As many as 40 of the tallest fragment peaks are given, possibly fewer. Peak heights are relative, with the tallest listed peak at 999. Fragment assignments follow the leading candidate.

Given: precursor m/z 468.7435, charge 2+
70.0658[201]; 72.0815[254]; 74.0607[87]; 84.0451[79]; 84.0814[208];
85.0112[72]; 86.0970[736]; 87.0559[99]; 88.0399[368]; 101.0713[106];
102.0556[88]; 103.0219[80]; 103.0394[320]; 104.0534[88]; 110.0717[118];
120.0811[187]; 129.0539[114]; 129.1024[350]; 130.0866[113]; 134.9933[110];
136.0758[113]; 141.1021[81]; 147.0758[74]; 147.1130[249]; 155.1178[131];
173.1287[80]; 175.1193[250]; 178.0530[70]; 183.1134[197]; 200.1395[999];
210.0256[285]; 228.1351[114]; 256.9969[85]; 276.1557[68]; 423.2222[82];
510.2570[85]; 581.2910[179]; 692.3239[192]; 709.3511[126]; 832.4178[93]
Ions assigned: 147.11 y1 +K | 276.16 y2 +E | 423.22 y3 +F | 510.26 y4 +S | 581.29 y5 +A | 709.35 y6 +Q | 228.14 b2 +NI | 129.10 y1-H2O | 130.09 y1-NH3 | 692.32 y6-NH3 | 87.06 a1 | 200.14 a2 | 84.05 imm. E-H2O | 84.08 imm. K-NH3 | 86.10 imm. L/I | 101.07 imm. Q | 102.06 imm. E | 120.08 imm. F
Peptide: NIQASFEK (0.99)
Modifications: none
Elemental formula: C41H65N11O14
Monoisotopic mass: 935.4712 Da
Bonds covered: 6 of 7
Source protein: Bromodomain-containing factor 1 (BDF1, P35817)
Location: 242-249
Stretches of unproven order: N1-I2

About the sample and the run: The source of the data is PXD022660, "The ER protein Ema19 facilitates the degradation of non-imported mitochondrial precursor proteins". Species listed for the study: Chlamydomonas reinhardtii and Saccharomyces cerevisiae. The sample: material: cell lysate; medium: full medium with 2% glucose; extract: GFP-Trap co-immunoprecipitation, on-bead tryptic digest. The peptides come from proteins digested with trypsin. Spectrometer: Q Exactive HF. The peak lists were processed by MaxQuant, which moves fragments of known charge to their 1+ m/z.